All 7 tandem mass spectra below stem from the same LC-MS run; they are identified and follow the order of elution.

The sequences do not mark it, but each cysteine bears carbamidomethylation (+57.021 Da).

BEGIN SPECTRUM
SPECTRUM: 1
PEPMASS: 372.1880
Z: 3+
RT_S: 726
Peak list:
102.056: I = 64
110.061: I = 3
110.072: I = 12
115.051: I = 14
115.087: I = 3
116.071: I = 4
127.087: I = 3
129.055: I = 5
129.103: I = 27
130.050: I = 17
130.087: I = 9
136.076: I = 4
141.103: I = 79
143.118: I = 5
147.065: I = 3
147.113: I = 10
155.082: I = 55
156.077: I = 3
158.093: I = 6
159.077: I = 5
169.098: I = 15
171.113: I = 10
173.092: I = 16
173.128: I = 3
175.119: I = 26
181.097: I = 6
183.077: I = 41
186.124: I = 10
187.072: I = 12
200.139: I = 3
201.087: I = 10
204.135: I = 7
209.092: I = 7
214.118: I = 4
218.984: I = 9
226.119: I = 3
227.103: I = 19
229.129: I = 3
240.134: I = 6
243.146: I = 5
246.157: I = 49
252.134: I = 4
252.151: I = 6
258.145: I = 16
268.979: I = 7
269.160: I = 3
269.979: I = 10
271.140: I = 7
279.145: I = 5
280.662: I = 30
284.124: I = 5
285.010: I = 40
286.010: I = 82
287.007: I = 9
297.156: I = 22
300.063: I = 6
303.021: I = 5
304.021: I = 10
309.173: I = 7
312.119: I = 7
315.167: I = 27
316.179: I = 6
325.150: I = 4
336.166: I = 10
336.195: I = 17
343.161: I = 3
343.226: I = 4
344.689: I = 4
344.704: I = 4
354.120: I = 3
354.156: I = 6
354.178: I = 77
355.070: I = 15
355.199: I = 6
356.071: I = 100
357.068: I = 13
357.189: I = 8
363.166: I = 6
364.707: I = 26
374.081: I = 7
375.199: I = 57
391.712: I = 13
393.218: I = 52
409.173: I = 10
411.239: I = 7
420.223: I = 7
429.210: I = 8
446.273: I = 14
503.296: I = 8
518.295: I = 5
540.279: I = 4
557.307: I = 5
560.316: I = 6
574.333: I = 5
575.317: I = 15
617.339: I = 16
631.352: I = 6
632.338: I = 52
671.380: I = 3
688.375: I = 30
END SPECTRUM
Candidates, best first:
1. EAEPAK[+114.0429]EAR 0.99
Theoretical neutral mass: 1113.5415 Da
Order not fixed by the main ion series: E1-A2
Annotation:
- 102.056: a1
- 158.093: y1-NH3
- 173.092: a2
- 175.119: y1
- 183.077: b2-H2O
- 201.087: b2
- 229.129: y2-NH3
- 246.157: y2
- 309.173: y4 2+
- 312.119: b3-H2O
- 344.689: y5 2+
- 357.189: y3-H2O
- 375.199: y3
- 393.218: y6 2+
- 409.173: b4-H2O
- 411.239: PAK[+114.0429] internal
- 540.279: EPAK[+114.0429] internal
- 617.339: y4
- 688.375: y5

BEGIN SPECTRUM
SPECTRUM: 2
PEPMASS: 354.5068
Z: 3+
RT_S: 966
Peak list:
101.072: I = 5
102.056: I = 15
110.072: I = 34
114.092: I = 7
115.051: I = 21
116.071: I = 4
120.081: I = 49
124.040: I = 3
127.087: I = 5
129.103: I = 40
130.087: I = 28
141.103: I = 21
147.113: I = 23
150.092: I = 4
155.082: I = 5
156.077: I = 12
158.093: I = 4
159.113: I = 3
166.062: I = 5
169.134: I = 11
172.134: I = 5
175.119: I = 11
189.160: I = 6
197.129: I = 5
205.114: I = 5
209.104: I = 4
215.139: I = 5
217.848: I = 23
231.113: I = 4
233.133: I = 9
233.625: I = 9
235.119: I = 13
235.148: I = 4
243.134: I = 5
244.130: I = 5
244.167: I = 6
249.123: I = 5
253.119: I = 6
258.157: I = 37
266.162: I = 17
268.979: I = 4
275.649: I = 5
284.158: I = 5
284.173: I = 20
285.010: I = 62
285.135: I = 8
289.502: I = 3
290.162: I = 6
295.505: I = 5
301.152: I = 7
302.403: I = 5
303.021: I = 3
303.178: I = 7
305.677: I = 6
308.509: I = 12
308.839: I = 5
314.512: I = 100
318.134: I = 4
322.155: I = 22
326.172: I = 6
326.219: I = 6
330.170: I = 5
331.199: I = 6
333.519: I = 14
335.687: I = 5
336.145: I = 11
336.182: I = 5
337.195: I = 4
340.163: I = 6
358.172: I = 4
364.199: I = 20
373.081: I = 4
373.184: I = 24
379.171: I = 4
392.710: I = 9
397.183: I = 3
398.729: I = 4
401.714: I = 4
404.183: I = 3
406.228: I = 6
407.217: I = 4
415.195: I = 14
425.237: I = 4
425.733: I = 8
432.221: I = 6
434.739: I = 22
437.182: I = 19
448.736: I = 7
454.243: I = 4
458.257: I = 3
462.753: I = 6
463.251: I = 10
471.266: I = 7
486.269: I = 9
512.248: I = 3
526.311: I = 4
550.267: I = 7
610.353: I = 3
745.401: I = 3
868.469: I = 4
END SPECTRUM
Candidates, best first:
1. K[+114.0429]DGPLDM[+15.9949]R 0.90
Theoretical neutral mass: 1060.4971 Da
Order not fixed by the main ion series: K1-D2
Annotation:
- 158.093: y1-NH3
- 175.119: y1
- 258.157: y2-CH4SO
- 322.155: y2
- 340.163: b2-H2O
- 358.172: b2
- 373.184: y3-CH4SO
- 397.183: b3-H2O
- 415.195: b3
- 437.182: y3
- 486.269: y4-CH4SO
- 512.248: b4
- 550.267: y4

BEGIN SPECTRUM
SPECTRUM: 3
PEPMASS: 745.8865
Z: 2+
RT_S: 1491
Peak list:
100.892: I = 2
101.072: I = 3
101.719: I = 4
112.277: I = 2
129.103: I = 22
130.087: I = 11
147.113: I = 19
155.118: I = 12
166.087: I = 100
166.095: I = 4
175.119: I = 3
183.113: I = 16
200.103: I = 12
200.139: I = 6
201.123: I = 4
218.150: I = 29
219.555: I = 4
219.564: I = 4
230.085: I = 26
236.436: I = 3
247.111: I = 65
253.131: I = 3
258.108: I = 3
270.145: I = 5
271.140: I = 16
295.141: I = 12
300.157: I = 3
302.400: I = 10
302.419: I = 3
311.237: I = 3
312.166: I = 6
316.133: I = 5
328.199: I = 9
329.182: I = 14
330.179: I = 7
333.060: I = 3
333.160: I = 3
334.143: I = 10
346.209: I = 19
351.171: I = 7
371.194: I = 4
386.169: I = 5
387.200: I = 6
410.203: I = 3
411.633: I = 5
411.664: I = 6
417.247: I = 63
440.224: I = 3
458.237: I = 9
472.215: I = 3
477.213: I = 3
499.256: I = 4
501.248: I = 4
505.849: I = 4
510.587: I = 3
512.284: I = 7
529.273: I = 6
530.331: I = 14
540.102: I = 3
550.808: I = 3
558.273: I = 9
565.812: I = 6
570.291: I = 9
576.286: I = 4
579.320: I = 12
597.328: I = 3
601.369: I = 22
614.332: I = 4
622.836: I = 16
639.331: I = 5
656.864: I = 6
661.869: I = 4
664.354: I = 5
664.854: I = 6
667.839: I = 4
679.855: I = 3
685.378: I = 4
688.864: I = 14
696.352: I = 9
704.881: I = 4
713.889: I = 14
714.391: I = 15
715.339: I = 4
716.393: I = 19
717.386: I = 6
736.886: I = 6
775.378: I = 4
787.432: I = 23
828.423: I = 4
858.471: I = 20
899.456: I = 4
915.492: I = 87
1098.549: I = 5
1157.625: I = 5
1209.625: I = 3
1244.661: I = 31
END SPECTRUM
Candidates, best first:
1. VM[+15.9949]SK[+114.0429]GAADAIAQAK 0.99
Theoretical neutral mass: 1489.7559 Da
Order not fixed by the main ion series: none
Annotation:
- 101.072: imm. Q
- 129.103: y1-H2O
- 130.087: y1-NH3
- 147.113: y1
- 183.113: b2-CH4SO
- 200.103: AQ internal
- 200.139: y2-H2O
- 201.123: y2-NH3
- 218.150: y2
- 247.111: b2
- 258.108: AAD internal
- 270.145: b3-CH4SO
- 271.140: AQA internal
- 300.157: DAI internal
- 312.166: SK[+114.0429]-H2O internal
- 316.133: b3-H2O
- 328.199: y3-H2O
- 329.182: y3-NH3
- 330.179: SK[+114.0429] internal
- 334.143: b3
- 346.209: y3
- 371.194: ADAI internal
- 387.200: SK[+114.0429]G internal
- 417.247: y4
- 458.237: SK[+114.0429]GA internal
- 472.215: b9-H2O 2+
- 477.213: M[+15.9949]SK[+114.0429] internal
- 512.284: b4-CH4SO
- 530.331: y5
- 558.273: b4-H2O
- 576.286: b4
- 579.320: y11 2+
- 601.369: y6
- 622.836: y12 2+
- 664.354: y13-CH4SO 2+
- 664.854: y13-CH4SO 2+ iso1
- 696.352: y13 2+
- 713.889: prec-CH4SO 2+
- 714.391: prec-CH4SO 2+ iso1
- 716.393: y7
- 736.886: prec-H2O 2+
- 775.378: b7
- 787.432: y8
- 858.471: y9
- 915.492: y10
- 1157.625: y11
- 1209.625: b12-CH4SO
- 1244.661: y12

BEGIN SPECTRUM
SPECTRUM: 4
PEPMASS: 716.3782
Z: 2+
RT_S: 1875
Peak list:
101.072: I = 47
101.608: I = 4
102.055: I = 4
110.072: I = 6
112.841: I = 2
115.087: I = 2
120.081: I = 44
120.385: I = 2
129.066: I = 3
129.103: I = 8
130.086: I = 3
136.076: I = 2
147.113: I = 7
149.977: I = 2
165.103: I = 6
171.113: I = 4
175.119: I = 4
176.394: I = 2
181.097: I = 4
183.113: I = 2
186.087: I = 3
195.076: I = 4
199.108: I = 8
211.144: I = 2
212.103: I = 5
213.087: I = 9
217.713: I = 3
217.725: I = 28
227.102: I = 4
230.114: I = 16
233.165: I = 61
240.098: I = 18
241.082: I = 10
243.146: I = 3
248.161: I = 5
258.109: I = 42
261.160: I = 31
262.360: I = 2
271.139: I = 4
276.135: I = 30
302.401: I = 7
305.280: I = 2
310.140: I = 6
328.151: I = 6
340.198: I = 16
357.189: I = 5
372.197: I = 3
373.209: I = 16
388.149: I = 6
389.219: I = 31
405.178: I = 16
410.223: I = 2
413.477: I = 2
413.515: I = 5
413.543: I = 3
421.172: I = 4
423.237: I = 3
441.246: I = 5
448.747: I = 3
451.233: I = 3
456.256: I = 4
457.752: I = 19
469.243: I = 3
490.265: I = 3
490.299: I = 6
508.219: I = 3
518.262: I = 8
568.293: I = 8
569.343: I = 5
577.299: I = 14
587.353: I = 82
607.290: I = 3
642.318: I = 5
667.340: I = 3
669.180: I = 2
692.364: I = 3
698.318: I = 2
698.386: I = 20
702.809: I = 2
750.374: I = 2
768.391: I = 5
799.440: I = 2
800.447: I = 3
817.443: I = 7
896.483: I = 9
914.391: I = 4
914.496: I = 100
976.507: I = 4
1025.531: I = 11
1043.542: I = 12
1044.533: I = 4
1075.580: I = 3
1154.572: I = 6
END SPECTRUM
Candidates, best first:
1. IFQEPTEPK[+114.0429]TK 0.99
Theoretical neutral mass: 1430.7405 Da
Order not fixed by the main ion series: I1-F2, T6-E7
Annotation:
- 101.072: imm. Q
- 102.055: imm. E
- 120.081: imm. F
- 129.103: y1-H2O
- 130.086: y1-NH3
- 147.113: y1
- 171.113: PT-CO internal
- 181.097: PT-H2O internal
- 199.108: PT internal
- 227.102: EP internal
- 230.114: QE-CO internal
- 233.165: a2
- 240.098: QE-H2O internal
- 248.161: y2
- 258.109: QE internal
- 261.160: b2
- 276.135: FQ internal
- 310.140: EPT-H2O internal
- 328.151: EPT internal
- 340.198: PK[+114.0429] internal
- 372.197: b3-NH3
- 389.219: b3
- 405.178: FQE internal
- 423.237: PK[+114.0429]T-H2O internal
- 441.246: PK[+114.0429]T internal
- 448.747: y7-H2O 2+
- 451.233: EPK[+114.0429]-H2O internal
- 457.752: y7 2+
- 469.243: EPK[+114.0429] internal
- 490.265: a4
- 490.299: y3
- 518.262: b4
- 569.343: y4-H2O
- 577.299: y9-H2O 2+
- 587.353: y4
- 667.340: PTEPK[+114.0429] internal
- 698.386: y5-H2O
- 768.391: PTEPK[+114.0429]T internal
- 799.440: y6-H2O
- 817.443: y6
- 896.483: y7-H2O
- 914.496: y7
- 1025.531: y8-H2O
- 1043.542: y8
- 1154.572: y9-NH3

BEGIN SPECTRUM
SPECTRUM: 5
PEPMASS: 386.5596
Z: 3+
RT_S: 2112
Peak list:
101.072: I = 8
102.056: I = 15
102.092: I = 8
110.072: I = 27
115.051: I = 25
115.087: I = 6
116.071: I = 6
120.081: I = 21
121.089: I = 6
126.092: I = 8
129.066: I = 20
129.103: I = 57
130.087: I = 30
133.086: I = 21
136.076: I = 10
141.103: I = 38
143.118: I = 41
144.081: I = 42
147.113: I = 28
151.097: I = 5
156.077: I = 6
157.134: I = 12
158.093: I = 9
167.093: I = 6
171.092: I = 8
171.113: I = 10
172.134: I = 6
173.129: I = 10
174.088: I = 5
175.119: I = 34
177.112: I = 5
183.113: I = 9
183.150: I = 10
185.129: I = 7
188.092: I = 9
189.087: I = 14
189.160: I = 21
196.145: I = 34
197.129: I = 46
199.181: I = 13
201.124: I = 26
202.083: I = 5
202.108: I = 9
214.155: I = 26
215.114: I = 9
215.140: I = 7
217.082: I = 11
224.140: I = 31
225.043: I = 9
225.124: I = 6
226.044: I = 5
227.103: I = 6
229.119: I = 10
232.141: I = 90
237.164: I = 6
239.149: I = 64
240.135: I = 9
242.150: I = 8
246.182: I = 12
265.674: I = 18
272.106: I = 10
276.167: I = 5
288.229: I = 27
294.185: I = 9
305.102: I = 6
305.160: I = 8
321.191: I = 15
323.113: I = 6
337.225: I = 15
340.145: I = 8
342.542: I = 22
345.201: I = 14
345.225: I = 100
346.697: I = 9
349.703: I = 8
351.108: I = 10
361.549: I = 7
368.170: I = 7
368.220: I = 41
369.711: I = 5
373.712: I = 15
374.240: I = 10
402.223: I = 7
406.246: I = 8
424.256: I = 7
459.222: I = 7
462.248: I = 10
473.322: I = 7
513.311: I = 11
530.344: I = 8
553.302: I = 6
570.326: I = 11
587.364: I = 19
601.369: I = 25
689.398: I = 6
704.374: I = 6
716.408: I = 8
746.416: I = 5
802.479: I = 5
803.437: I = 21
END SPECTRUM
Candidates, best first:
1. QIISEK[+114.0429]LGR 0.99
Theoretical neutral mass: 1156.6564 Da
Order not fixed by the main ion series: Q1-I2
Annotation:
- 101.072: a1
- 102.056: imm. E
- 158.093: y1-NH3
- 175.119: y1
- 214.155: a2
- 215.114: y2-NH3
- 224.140: b2-H2O
- 225.124: b2-NH3
- 232.141: y2
- 242.150: b2
- 294.185: y4 2+
- 337.225: b3-H2O
- 345.225: y3
- 349.703: y5-H2O 2+
- 402.223: y6 2+
- 424.256: b4-H2O
- 459.222: SEK[+114.0429] internal
- 553.302: b5-H2O
- 587.364: y4
- 716.408: y5
- 803.437: y6

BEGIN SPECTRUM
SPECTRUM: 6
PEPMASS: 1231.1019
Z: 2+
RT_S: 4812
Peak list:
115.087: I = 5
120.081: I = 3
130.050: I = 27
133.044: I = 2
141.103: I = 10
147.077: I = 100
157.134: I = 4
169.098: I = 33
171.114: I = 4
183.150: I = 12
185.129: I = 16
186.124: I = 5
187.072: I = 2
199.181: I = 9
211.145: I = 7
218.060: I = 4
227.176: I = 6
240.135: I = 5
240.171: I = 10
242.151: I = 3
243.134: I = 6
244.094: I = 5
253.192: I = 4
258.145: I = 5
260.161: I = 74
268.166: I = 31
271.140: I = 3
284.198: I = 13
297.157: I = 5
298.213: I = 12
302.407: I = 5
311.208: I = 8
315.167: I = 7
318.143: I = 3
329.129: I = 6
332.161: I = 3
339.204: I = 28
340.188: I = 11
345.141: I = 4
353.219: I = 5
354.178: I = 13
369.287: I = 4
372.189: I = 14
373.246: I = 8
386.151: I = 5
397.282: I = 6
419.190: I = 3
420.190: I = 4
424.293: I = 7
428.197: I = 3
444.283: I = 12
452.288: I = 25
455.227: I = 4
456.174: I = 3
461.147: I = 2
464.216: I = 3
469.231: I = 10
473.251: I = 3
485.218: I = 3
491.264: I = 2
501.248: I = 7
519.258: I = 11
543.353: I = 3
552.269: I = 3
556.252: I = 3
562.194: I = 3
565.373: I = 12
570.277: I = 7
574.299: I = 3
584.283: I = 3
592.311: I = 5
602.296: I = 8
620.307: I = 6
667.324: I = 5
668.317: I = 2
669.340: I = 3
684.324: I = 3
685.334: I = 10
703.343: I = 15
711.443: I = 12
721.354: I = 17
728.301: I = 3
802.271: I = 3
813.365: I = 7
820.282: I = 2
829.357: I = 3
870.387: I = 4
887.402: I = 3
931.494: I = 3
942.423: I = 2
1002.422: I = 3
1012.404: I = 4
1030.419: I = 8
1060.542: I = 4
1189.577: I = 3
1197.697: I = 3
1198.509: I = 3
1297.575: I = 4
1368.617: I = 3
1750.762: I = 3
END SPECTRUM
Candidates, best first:
1. EK[+114.0429]FTTPIEETGGEGCPAVALIQ 0.99
Theoretical neutral mass: 2460.1843 Da
Order not fixed by the main ion series: E1-K2, P6-I7, T10-C15, P16-A17
Annotation:
- 120.081: imm. F
- 130.050: y1-NH3
- 133.044: imm. C(cam)
- 141.103: PA-CO internal
- 147.077: y1
- 157.134: AL-CO internal
- 169.098: PA internal
- 171.114: AV internal
- 183.150: PI-CO internal
- 185.129: AL internal
- 187.072: GE internal
- 199.181: LI-CO internal
- 211.145: PI internal
- 218.060: GC internal
- 227.176: LI internal
- 242.151: y2-H2O
- 243.134: y2-NH3
- 244.094: GGE internal
- 260.161: y2
- 268.166: PAV internal
- 284.198: VAL internal
- 298.213: ALI internal
- 329.129: CPA internal
- 339.204: PAVA internal
- 340.188: PIE internal
- 345.141: ETGG internal
- 354.178: b2-H2O
- 372.189: b2
- 373.246: y3
- 386.151: GCPA internal
- 397.282: VALI internal
- 428.197: CPAV internal
- 444.283: y4
- 452.288: PAVAL internal
- 469.231: PIEE internal
- 491.264: a3
- 501.248: b3-H2O
- 519.258: b3
- 543.353: y5
- 565.373: PAVALI internal
- 570.277: PIEET internal
- 592.311: a4
- 602.296: b4-H2O
- 620.307: b4
- 703.343: b5-H2O
- 711.443: y7
- 721.354: b5
- 931.494: b7
- 1060.542: b8
- 1189.577: b9
- 1750.762: b15

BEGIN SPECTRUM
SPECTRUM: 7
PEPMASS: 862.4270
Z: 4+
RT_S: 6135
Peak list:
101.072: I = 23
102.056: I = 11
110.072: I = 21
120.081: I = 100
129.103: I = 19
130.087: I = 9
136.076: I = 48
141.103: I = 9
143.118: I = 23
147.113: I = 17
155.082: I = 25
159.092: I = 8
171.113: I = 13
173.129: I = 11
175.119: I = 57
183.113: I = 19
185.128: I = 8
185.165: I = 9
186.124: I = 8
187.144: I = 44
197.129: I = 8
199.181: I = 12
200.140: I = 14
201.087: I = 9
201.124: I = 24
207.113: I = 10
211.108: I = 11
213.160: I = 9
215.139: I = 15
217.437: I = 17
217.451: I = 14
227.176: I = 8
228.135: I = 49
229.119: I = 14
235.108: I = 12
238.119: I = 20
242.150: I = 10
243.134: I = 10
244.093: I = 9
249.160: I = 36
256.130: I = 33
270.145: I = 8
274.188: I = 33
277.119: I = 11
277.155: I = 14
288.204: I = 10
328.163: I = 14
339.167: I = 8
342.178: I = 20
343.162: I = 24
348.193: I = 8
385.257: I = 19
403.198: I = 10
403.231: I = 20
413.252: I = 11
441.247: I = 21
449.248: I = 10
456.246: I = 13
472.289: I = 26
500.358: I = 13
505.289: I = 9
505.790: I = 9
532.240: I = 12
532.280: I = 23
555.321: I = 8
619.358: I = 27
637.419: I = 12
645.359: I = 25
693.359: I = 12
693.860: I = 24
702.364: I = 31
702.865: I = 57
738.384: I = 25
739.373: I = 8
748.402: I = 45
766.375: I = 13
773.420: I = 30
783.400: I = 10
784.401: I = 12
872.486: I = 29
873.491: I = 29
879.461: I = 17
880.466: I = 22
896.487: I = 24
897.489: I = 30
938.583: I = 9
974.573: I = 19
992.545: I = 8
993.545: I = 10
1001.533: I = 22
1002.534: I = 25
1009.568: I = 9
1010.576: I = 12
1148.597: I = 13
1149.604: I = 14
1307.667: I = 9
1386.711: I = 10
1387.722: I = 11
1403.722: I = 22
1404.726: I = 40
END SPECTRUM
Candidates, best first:
1. YIGTEGGGM[+15.9949]DQSISFLAEEGTAK[+114.0429]LIEFSPLR 0.90
Theoretical neutral mass: 3445.6712 Da
Order not fixed by the main ion series: Y1-I2, G3-K23
Annotation:
- 101.072: imm. Q
- 102.056: imm. E
- 120.081: imm. F
- 136.076: imm. Y
- 175.119: y1
- 228.135: y4-NH3 2+
- 244.093: EGG internal
- 249.160: a2
- 277.155: b2
- 288.204: y2
- 348.193: ISF internal
- 385.257: y3
- 472.289: y4
- 619.358: y5
- 748.402: y6
- 879.461: y15-NH3 2+
- 974.573: y8
Probably mixed in: INNVIDNLIVAPGTFEVQIEEVR (3+), giving y2 274.188, b3 342.178, y3 403.231, b4 441.247, y5 645.359, y6 773.420, b7 783.400, y7 872.486, b8 896.487, y8 1001.533, b9 1009.568, y9 1148.597, y12 1403.722

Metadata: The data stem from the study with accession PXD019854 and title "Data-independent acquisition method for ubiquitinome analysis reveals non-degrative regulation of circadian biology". Species of origin: Homo sapiens. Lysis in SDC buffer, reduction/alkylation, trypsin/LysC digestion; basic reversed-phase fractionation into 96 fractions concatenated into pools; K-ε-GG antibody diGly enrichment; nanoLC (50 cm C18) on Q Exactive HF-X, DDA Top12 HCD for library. Recorded for this sample: strain: U2OS; material: cells; treatment: MG132 (proteasome inhibitor); dose: 10 µM; time: 4 h; medium: DMEM with 10% fetal bovine serum; extract: diGly (K-ε-GG) antibody enrichment; fraction: pool P2. Proteins were proteolysed with trypsin. Method used for fragmentation: HCD.